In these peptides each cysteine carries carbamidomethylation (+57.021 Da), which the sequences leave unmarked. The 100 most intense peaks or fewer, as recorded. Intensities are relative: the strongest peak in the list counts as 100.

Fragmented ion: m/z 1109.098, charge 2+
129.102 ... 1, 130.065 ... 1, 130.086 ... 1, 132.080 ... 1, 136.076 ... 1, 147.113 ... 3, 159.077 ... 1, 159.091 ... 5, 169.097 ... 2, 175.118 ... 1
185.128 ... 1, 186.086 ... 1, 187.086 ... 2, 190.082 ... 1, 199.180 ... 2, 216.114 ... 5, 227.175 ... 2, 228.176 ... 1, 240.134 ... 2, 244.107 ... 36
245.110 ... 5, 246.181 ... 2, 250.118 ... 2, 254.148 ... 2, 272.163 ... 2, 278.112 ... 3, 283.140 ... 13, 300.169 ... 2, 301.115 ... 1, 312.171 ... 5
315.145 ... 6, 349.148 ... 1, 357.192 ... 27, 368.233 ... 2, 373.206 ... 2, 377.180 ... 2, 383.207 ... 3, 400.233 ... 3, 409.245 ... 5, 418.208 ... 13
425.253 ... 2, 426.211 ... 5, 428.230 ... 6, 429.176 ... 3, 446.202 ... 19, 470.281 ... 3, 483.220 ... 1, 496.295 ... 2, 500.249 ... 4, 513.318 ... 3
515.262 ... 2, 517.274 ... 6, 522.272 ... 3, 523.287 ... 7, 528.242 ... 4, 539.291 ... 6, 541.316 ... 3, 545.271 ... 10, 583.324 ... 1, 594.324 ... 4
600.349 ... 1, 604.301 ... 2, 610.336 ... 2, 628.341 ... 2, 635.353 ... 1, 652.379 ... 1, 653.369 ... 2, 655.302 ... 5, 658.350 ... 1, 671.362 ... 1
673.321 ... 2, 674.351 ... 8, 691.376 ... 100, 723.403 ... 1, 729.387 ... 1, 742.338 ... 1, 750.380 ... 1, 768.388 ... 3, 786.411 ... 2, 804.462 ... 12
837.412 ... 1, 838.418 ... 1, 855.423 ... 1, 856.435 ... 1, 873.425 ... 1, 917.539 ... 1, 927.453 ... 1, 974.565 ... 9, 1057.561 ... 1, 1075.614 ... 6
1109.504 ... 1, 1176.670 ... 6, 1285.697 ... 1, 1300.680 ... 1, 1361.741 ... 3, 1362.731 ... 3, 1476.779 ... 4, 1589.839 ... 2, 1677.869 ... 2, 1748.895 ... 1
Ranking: {"GWLLASLDGQTTGLIPANYVK": "99%"}
Modifications: none; Theoretical neutral mass: 2216.1841 Da; Share of listed intensity explained: 73%; Cleavages seen: 18 of 20; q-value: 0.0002; Neutral mass: 2216.181 Da; Order not fixed by the main ion series: G1-W2, G9-Q10
Matched peaks: 691.376 = y6, 244.107 = b2, 357.192 = b3, 446.202 = internal-PANY, 283.140 = internal-PAN, 804.462 = y7, 545.271 = internal-PANYV, 974.565 = y9, 674.351 = y6-NH3, 523.287 = y4, 1075.614 = y10, 1176.670 = y11, 245.110 = b2 isotope, 216.114 = a2, 409.245 = y3, 159.091 = immonium W, 1476.779 = y14, 594.324 = y5, 541.316 = b5, 1361.741 = y13, 513.318 = a5, 278.112 = internal-NY, 147.113 = y1, 470.281 = b4, 227.175 = internal-LL, 246.181 = y2, 377.180 = internal-NYV, 254.148 = internal-LAS-H2O, 1677.869 = b17-NH3, 199.180 = internal-LL-CO, 1589.839 = y15, 169.097 = internal-PA, 300.169 = internal-WL, 373.206 = internal-TTGL, 272.163 = internal-LAS, 628.341 = b6, 610.336 = b6-H2O, 250.118 = internal-NY-CO, 600.349 = a6, 301.115 = internal-DGQ, 349.148 = internal-ANY, 185.128 = internal-LA, 159.077 = internal-AS, 129.102 = y1-H2O, 917.539 = y8, 136.076 = immonium Y, 130.086 = y1-NH3, 186.086 = internal-GQ, 228.176 = internal-LL isotope

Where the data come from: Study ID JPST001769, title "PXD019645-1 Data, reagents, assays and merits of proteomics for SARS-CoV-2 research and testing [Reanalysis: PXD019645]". Digest: trypsin. Instrument for these spectra: Orbitrap Fusion Lumos.